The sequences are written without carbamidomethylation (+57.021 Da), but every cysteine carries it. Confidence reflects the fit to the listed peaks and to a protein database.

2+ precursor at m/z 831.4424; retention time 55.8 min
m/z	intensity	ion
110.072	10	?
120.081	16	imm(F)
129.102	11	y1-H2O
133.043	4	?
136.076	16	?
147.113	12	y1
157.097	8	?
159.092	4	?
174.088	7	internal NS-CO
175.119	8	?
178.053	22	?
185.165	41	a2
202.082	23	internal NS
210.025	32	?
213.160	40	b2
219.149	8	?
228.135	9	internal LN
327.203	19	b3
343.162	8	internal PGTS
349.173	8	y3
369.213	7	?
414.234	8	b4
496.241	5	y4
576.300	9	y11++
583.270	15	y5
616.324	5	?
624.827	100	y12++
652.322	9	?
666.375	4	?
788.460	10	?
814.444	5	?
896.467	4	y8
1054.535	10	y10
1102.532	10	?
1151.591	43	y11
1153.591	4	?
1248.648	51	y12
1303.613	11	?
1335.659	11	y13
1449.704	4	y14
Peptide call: VLNSPPGTSLISFSDK (0.99)
Modified residues: none; Monoisotopic mass: 1660.8672 Da; Explained intensity: 72%; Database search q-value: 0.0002; Neutral mass: 1660.870 Da

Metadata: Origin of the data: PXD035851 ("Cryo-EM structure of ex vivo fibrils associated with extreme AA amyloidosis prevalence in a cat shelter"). The material is from Felis catus. Enzyme: trypsin. Instrument used: Q Exactive. Fragmentation used: HCD.